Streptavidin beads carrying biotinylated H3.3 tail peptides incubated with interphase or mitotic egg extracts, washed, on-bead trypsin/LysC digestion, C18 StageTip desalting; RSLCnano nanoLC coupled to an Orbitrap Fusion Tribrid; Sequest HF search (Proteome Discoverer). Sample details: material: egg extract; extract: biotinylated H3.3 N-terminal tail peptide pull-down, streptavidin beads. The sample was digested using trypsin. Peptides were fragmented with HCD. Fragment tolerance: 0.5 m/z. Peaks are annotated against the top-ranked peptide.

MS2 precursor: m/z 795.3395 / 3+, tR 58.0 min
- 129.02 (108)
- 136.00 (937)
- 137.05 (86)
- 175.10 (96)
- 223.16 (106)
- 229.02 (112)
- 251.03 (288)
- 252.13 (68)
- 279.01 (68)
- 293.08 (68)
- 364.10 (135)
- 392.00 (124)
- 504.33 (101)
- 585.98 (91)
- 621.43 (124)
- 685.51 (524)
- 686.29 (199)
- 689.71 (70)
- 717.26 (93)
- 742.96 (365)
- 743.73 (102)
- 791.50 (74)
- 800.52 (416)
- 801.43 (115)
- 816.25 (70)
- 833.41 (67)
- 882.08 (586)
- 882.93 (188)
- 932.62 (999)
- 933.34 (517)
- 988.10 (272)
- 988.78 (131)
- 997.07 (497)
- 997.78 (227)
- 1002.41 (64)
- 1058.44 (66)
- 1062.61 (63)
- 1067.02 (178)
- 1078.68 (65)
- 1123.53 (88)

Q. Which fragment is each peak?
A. 136.00 [immonium Y] | 175.10 [y1] | 229.02 [b2] | 364.10 [a3] | 392.00 [b3] | 504.33 [y10(2+)] | 585.98 [y11(2+)] | 621.43 [y12(2+)] | 685.51 [y13(2+)] | 689.71 [b11(2+)] | 742.96 [y14(2+)] | 791.50 [y15-18(2+)] | 800.52 [y15(2+)] | 816.25 [y8-17] | 833.41 [y8] | 882.08 [y16(2+)] | 932.62 [y17(2+)] | 988.10 [y18-18(2+)] | 997.07 [y18(2+)] | 1078.68 [y19(2+)]

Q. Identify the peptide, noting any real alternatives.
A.
- (+42.01)-ADYETYDDQAYSSFGGSRGPR, probability 99%

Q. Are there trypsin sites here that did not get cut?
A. Yes; the enzyme missed 1, after R18.